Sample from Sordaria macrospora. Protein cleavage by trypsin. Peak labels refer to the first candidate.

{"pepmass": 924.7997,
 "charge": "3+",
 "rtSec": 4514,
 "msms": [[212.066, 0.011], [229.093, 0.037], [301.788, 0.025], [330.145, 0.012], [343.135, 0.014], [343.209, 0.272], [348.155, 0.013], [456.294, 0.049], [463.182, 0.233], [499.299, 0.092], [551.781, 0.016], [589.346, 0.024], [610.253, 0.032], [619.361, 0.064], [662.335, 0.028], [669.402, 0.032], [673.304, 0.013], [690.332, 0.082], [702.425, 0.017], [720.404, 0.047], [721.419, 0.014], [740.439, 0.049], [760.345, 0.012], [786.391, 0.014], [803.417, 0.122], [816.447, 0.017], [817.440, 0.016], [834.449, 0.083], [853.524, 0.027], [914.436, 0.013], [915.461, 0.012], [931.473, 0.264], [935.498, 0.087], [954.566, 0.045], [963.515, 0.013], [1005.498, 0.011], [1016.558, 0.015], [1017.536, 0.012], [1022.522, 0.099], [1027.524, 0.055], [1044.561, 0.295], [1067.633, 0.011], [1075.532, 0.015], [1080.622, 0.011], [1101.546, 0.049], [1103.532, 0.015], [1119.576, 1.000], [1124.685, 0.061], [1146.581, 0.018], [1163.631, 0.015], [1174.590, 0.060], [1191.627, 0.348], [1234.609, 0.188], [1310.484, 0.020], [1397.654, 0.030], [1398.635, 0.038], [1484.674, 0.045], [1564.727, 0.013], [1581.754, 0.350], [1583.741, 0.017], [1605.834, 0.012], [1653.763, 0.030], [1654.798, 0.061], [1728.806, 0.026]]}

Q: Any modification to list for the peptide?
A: Nope.

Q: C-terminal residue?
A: Arginine, i.e. R.

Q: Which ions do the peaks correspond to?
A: 212.066 = b2-NH3, 229.093 = b2, 330.145 = int. PSY-H2O, 343.135 = b3, 343.209 = y3, 348.155 = int. PSY, 456.294 = y4, 463.182 = int. PSYD, 551.781 = y10-NH3²⁺, 589.346 = int. PLHIQ, 619.361 = y5, 662.335 = a6, 673.304 = b6-NH3, 690.332 = b6, 702.425 = int. PLHIQI, 720.404 = y6, 786.391 = b7-NH3, 803.417 = b7, 816.447 = y7-H2O, 834.449 = y7, 914.436 = b8-NH3, 931.473 = b8, 935.498 = y8, 1005.498 = y9-NH3, 1016.558 = a9, 1022.522 = y9, 1027.524 = b9-NH3, 1044.561 = b9, 1101.546 = y19-H2O²⁺, 1119.576 = y10, 1163.631 = a10, 1174.590 = b10-NH3, 1191.627 = b10, 1234.609 = y11, 1397.654 = y12, 1564.727 = y14-NH3, 1581.754 = y14, 1728.806 = y15

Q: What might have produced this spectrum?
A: {"NNNPLHIQIFPSYDPSTNTYIPAR": "99%"}